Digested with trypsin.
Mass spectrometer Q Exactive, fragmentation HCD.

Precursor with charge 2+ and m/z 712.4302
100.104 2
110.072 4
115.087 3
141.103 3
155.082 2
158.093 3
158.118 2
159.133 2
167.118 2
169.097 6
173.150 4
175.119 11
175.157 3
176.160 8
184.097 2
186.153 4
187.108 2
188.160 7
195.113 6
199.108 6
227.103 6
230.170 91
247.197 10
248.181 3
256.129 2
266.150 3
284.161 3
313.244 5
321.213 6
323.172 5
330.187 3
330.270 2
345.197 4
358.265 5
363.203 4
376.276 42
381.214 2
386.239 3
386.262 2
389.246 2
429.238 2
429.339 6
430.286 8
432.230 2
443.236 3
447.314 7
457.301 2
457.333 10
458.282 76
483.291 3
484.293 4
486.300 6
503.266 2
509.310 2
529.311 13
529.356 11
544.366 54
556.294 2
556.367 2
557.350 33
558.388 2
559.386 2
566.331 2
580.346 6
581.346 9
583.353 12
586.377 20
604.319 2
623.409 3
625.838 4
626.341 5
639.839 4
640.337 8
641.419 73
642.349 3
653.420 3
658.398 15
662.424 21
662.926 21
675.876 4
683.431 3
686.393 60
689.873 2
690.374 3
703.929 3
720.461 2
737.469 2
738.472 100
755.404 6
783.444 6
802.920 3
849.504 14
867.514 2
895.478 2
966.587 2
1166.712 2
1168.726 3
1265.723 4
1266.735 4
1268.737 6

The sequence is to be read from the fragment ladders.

In neutral form, the 2+ precursor at m/z 712.4302 has a mass of 1422.846 Da.

The y series is read from the C-terminus and starts from water plus a proton (19.018):
y1 376.276: +357.258 = K(+229.16)
y2 447.314: +71.038 = A
y3 544.366: +97.052 = P
y4 641.419: +97.053 = P
y5 738.472: +97.053 = P
y6 867.514: +129.042 = E
y7 966.587: +99.073 = V
MH+ minus the last y ion: 457.27 = possibly D + L/I, or E + V, or M + P, or N + N, after taking off the terminal +229.16 (order not shown)

For the b series, read from the N-terminus and start from a proton (1.007):
b? 458.282: +457.275 = possibly D + L/I, or E + V, or M + P, after taking off the terminal +229.16 (order not shown)
b? 557.350: +99.068 = V
b? 686.393: +129.043 = E
b? 783.444: +97.051 = P

Putting the steps together: [gap 457.275]VEPPPAK[TMT6plex]. This is not a full sequence.

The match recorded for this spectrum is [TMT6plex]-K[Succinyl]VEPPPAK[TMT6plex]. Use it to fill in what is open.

The gap of 457.275 is [TMT6plex]-K[Succinyl], calculated 457.274.
The peptide's calculated mass is 1422.849 Da.

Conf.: 0.90
Fragment assignments:
ion	m/z
internal PA-CO	141.103
internal PP-CO	167.118
internal PA	169.097
internal PP	195.113
internal EP-CO	199.108
internal EP	227.103
cleaved tag	230.170
internal PPA	266.150
y4++	321.213
y1-H2O	358.265
internal PPPA	363.203
y1	376.276
a1	430.286
y2	447.314
b1	458.282
a2	529.356
y3	544.366
b2	557.350
y4-H2O	623.409
y4	641.419
a3	658.398
b3	686.393
y5	738.472
b4	783.444
y6-H2O	849.504
y6	867.514
y7	966.587